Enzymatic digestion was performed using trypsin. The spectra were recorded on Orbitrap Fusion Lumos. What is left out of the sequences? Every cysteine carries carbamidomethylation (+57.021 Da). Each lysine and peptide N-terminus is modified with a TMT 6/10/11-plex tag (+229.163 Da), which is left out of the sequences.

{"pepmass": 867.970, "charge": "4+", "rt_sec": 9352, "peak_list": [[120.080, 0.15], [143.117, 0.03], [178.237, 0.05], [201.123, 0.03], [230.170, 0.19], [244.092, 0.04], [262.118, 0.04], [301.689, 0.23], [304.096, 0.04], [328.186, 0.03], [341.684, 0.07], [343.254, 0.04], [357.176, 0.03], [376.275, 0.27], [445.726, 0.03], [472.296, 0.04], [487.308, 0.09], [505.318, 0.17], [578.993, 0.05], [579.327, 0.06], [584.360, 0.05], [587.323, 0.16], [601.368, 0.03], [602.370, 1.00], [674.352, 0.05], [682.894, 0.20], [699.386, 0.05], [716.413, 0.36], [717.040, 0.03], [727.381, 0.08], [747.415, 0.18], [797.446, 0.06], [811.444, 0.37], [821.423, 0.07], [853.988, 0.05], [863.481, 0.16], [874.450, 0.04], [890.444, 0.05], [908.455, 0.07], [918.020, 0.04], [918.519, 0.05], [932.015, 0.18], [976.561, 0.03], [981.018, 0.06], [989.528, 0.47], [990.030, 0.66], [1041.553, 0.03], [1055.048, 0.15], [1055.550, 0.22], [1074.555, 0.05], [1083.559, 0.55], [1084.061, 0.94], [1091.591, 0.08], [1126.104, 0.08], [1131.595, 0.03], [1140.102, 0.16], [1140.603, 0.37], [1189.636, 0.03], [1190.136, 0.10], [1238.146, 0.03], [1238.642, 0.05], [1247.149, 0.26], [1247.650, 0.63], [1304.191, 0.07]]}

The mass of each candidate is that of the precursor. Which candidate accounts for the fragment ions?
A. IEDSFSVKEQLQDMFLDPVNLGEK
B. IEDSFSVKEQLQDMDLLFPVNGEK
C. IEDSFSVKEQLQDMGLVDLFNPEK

Option C: IEDSFSVKEQLQDMGLVDLFNPEK. Matched b and y ions: 14 for A, 14 for B and 24 for C.

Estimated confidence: 0.99
Assignments: 376.275 [y1], 505.318 [y2], 602.370 [y3], 301.689 [y3++], 716.413 [y4], 863.481 [y5], 976.561 [y6], 1091.591 [y7], 343.254 [b1], 472.296 [b2], 587.323 [b3], 674.352 [b4], 821.423 [b5], 908.455 [b6], 682.894 [b8++], 747.415 [b9++], 811.444 [b10++], 932.015 [b12++], 989.528 [b13++], 1055.048 [b14++], 1083.559 [b15++], 1140.102 [b16++], 1189.636 [b17++], 1247.149 [b18++], 487.308 [y2-H2O], 584.360 [y3-H2O], 699.386 [y4-NH3], 890.444 [b6-H2O], 981.018 [b13-NH3++], 1131.595 [b16-NH3++], 1238.146 [b18-H2O++], 1238.642 [b18-NH3++], 244.092 [internal-QD], 262.118 [internal-FN], 304.096 [internal-DMG], 328.186 [internal-LVD], 357.176 [internal-LQD], 120.080 [immonium F], 230.170 [tag ion], 990.030 [b13++ M+1], 1055.550 [b14++ M+1], 1084.061 [b15++ M+1], 1140.603 [b16++ M+1], 1247.650 [b18++ M+1]